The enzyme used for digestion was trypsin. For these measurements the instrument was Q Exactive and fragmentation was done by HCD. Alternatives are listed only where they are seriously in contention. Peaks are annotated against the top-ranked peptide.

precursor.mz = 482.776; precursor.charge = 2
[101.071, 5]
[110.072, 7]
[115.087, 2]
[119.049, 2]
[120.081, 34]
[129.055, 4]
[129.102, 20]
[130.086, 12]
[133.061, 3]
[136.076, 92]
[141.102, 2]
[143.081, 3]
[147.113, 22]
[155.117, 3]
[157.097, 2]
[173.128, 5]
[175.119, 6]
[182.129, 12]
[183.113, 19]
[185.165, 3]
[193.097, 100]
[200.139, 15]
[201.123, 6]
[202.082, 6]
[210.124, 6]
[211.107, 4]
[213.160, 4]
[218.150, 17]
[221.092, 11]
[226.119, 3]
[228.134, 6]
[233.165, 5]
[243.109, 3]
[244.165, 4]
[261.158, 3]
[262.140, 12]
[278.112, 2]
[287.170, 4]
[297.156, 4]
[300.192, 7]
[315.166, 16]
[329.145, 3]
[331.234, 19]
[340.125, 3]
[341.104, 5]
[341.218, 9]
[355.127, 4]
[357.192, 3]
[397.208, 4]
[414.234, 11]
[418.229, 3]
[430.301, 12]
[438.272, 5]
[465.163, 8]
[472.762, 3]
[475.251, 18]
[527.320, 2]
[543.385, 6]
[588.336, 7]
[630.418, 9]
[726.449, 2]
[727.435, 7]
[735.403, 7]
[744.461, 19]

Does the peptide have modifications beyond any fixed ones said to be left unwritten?
No modifications to list.

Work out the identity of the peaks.
- 193.10: a2
- 136.08: immonium Y
- 147.11: y1
- 129.10: y1-H2O
- 331.23: y3
- 744.46: y7
- 218.15: y2
- 315.17: internal NSL
- 200.14: y2-H2O
- 130.09: y1-NH3
- 430.30: y4
- 221.09: b2
- 414.23: internal NSLV
- 630.42: y6
- 727.44: y7-NH3
- 300.19: internal SLV
- 202.08: internal NS
- 201.12: y2-NH3
- 543.39: y5
- 297.16: internal NSL-H2O
- 213.16: internal LV
- 185.17: internal LV-CO
- 278.11: internal YN
- 726.45: y7-H2O

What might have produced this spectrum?
GYNSLVLAK
Confidence in the match: 99%

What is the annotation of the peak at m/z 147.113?
Peak at m/z 147.113, assigned y1: the last residue (K), charge 1+.

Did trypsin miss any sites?
No, none.